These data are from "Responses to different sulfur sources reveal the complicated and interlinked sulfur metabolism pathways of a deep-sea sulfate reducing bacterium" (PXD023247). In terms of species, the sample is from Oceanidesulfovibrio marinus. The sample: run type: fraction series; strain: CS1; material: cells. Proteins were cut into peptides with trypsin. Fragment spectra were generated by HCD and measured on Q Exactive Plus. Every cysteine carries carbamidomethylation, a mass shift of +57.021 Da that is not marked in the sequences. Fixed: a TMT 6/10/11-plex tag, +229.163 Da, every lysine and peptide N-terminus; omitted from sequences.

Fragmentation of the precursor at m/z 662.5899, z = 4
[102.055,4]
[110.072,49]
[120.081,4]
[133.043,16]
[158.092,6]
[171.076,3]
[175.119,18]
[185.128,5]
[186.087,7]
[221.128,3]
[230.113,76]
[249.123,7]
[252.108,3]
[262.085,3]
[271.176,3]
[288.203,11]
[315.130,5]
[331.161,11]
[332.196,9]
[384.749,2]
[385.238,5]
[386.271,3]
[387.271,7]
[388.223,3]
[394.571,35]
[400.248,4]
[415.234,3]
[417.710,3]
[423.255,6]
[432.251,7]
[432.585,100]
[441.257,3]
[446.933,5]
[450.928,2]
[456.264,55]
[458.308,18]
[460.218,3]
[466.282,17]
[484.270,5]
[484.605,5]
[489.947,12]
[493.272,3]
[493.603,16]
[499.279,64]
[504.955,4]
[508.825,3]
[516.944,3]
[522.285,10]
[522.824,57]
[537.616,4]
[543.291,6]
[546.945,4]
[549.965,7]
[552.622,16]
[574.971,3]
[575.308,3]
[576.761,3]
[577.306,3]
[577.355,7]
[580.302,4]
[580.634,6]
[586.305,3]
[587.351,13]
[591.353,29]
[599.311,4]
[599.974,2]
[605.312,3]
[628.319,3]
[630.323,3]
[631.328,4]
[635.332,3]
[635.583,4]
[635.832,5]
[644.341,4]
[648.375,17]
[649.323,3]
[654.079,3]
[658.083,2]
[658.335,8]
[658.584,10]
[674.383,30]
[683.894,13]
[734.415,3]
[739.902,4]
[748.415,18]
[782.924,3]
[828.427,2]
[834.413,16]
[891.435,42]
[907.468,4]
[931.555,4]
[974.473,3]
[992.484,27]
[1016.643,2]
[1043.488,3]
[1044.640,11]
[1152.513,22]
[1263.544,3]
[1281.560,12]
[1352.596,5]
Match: RPSVVYLHNAECTGCSEAVLR
Confidence: 99%
Close rivals: -
Source protein: cytochrome-c3 hydrogenase (DQK91_07030, A0A6P1ZIM3)
Residues: 56-76
Taxon: Oceanidesulfovibrio marinus
Observed mass: 2646.330 Da
Residues the ladder does not order: P2-V5
Peaks accounted for: 102.055: imm. E; 110.072: imm. H; 133.043: imm. C(cam); 158.092: y1-NH3+; 175.119: y1+; 186.087: NA internal; 252.108: HN internal; 262.085: CT internal; 271.176: y2-NH3+; 288.203: y2+; 315.130: NAE internal; 384.749: b5++; 386.271: b1+; 387.271: y3+; 394.571: b8+++; 417.710: y7++; 432.585: b9+++; 456.264: b10+++; 458.308: y4+; 466.282: b6++; 499.279: b11+++; 522.824: b7++; 552.622: b12+++; 576.761: y10++; 586.305: b13+++; 587.351: y5+; 591.353: b8++; 605.312: b14+++; 648.375: b9++; 658.083: precursor-H2O++++; 658.335: precursor-NH3++++; 658.584: precursor-NH3++++ isotope; 674.383: y6+; 683.894: b10++; 739.902: b11-NH3++; 748.415: b11++; 828.427: b12++; 834.413: y7+; 891.435: y8+; 907.468: b14++; 931.555: b6+; 974.473: y9-H2O+; 992.484: y9+; 1016.643: a7+; 1044.640: b7+; 1152.513: y10+; 1263.544: y11-H2O+; 1281.560: y11+; 1352.596: y12+